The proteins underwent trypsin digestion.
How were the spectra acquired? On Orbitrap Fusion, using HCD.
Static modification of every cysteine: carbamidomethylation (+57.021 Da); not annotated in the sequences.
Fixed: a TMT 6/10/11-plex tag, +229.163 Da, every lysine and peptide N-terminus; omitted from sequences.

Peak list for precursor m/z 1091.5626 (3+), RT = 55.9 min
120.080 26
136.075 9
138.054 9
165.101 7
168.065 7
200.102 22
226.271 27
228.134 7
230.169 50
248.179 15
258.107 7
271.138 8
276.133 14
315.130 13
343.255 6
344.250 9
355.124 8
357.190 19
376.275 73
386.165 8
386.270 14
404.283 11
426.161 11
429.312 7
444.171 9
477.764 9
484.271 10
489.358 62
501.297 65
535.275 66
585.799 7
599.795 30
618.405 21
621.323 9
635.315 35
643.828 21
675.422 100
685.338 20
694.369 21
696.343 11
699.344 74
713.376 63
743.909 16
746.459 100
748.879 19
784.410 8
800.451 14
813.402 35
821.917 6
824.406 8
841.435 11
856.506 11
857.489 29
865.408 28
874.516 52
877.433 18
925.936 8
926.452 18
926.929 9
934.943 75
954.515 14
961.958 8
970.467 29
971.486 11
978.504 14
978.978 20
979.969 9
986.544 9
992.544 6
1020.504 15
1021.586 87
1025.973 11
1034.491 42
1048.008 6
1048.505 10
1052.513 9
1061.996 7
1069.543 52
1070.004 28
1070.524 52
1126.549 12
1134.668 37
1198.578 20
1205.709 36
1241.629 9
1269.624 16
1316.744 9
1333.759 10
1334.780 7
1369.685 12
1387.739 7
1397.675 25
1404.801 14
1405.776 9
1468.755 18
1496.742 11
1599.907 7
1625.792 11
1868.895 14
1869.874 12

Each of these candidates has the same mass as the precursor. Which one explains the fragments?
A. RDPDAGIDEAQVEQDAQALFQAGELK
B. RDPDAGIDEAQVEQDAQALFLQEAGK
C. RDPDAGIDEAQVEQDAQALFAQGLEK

Chosen: A (RDPDAGIDEAQVEQDAQALFQAGELK). Count of matched b and y ions: 38 for A, 34 for B and 36 for C.

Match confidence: 99%
What each peak is:
ion	m/z
F immonium	120.080
internal AQ	200.102
internal QV	228.134
tag ion	230.169
internal EQ	258.107
internal AQA	271.138
internal FQ	276.133
internal QDA	315.130
b4²⁺	357.190
y1	376.275
internal DAQA	386.165
b1	386.270
internal DEAQ	444.171
b7²⁺	477.764
b2-NH3	484.271
y2	489.358
b2	501.297
b8²⁺	535.275
b9²⁺	599.795
y3	618.405
b10²⁺	635.315
y4	675.422
b4-NH3	696.343
b11²⁺	699.344
b4	713.376
y5	746.459
b12²⁺	748.879
b5	784.410
b13²⁺	813.402
b6-NH3	824.406
b6	841.435
y6-H2O	856.506
y6-NH3	857.489
y6	874.516
b14²⁺	877.433
b15-H2O²⁺	925.936
b15²⁺	934.943
b7	954.515
b16-NH3²⁺	961.958
b16²⁺	970.467
y7	1021.586
b17-NH3²⁺	1025.973
b17²⁺	1034.491
b8-NH3	1052.513
b8	1069.543
b18²⁺	1070.004
b19²⁺	1126.549
y8	1134.668
b9	1198.578
y9	1205.709
a10	1241.629
b10	1269.624
y10-NH3	1316.744
y10	1333.759
a11	1369.685
b11	1397.675
y11	1404.801
a12	1468.755
b12	1496.742
b13	1625.792
b15	1868.895